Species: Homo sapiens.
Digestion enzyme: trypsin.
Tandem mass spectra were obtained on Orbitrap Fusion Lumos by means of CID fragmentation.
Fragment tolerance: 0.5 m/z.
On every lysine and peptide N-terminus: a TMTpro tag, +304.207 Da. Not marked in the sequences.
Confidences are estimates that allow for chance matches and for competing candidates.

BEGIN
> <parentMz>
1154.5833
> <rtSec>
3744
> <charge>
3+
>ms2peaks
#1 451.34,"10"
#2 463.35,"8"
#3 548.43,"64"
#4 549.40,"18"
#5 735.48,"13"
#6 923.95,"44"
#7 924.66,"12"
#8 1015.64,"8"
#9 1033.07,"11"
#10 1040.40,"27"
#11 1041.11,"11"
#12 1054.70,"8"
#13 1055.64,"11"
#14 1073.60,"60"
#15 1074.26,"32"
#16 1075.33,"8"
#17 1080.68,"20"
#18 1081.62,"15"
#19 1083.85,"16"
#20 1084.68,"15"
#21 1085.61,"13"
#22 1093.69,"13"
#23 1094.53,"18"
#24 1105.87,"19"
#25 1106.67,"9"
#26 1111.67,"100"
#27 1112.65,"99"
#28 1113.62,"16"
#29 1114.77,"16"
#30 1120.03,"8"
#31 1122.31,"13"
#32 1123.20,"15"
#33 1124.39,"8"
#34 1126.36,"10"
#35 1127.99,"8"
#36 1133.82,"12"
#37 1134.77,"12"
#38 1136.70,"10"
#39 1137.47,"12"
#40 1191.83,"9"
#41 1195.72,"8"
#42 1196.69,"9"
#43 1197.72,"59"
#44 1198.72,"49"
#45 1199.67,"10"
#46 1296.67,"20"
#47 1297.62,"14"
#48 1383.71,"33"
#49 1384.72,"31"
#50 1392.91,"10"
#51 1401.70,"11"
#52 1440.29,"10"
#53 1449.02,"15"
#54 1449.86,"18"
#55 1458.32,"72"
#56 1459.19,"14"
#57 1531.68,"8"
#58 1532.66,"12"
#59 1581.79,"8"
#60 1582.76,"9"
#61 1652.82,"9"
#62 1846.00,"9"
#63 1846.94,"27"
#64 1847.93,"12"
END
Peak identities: 451.34 y1 +K; 548.43 y2 +P; 1093.69 y7; 1040.40 y18++; 1191.83 y21++ +DTS; 1080.68 b7; 1195.72 b8 +D; 1296.67 b9 +T; 1383.71 b10 +S; 1581.79 b12 +PT; 1134.77 b20++; 1083.85 y19++ or b19++; 549.40 y2 isotope; 1081.62 b7 isotope; 1297.62 b9 isotope; 1384.72 b10 isotope; 1582.76 b12 isotope
Candidate: VVDESFVDTSPTGPSSADATTSSEELPK [strong]
PTMs: only the fixed ones
Error: +1.5 ppm
Backbone bonds with an ion: 9 of 27
Protein match: DNA-directed RNA polymerase III subunit RPC8 (POLR3H, Q9Y535)
Position in protein: 152-179
Organism: Homo sapiens
Neutral mass: 3460.728 Da
Order not shown by the fragments: V1-V7, P11-T12, G13-T20, S22-L26